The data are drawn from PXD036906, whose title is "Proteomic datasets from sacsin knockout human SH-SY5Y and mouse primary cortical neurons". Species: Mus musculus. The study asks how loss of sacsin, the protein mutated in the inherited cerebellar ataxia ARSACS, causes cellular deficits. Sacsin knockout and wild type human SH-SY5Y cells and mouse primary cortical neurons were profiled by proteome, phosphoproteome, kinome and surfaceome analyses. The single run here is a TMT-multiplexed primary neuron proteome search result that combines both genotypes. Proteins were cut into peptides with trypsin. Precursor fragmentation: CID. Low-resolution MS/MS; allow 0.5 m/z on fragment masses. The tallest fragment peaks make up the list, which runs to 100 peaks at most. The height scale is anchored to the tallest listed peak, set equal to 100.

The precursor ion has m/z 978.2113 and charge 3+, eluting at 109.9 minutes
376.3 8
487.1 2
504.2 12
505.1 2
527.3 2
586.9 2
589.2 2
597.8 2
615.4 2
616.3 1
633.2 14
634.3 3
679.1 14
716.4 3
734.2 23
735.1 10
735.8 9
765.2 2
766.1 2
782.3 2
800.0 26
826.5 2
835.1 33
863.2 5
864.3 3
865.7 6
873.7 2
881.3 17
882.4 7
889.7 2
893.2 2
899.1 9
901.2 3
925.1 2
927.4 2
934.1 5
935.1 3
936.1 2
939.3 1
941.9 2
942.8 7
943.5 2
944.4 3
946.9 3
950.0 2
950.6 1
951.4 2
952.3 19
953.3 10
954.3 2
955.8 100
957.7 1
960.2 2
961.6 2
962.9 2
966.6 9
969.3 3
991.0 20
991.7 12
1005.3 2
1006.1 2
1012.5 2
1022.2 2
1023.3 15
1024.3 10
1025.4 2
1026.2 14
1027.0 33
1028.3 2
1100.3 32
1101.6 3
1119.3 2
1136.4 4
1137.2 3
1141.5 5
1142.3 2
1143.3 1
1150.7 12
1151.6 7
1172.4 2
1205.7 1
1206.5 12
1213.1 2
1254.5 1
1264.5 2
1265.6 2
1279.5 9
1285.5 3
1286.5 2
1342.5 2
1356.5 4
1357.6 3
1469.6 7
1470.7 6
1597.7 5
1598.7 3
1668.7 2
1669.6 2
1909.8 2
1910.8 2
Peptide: [TMT6plex]-LALLQDEC[Carbamidomethyl]LALQAQIAAFTEQK[TMT6plex] (0.99)
Mods: a TMT 6/10/11-plex tag on the N-terminus, carbamidomethylation on C8 and a TMT 6/10/11-plex tag on K22 | Elemental formula: C125[13C]8H220N30[15N]2O39S | Precursor mass error: -0.8 ppm | Explained intensity: 70% | Backbone bonds with an ion: 13 of 21 | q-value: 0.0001 | From protein: FK506-binding protein 15 (Fkbp15, Q6P9Q6) | Location: 836-857 | Neutral mass: 2931.612 Da | Residues whose order the peaks leave open: L1-L9
Labelled peaks:
376.3	y1
487.1	y2-NH3
504.2	y2
505.1	y2 M+1
633.2	y3
634.3	y3 M+1
734.2	y4
735.1	y4 M+1
735.8	b11++
835.1	b13++
863.2	y5-H2O
881.3	y5
882.4	y5 M+1
899.1	b14++
952.3	y6
953.3	y6 M+1
955.8	b15++
991.0	b16++
1023.3	y7
1024.3	y7 M+1
1027.0	b17++
1100.3	b18++
1136.4	y8
1137.2	y8 M+1
1141.5	b19-H2O++
1150.7	b19++
1206.5	b20-H2O++ or b20-NH3++
1264.5	y9
1265.6	y9 M+1
1279.5	b21++
1285.5	b9
1286.5	b9 M+1
1356.5	b10
1357.6	b10 M+1
1469.6	b11
1470.7	b11 M+1
1597.7	b12
1598.7	b12 M+1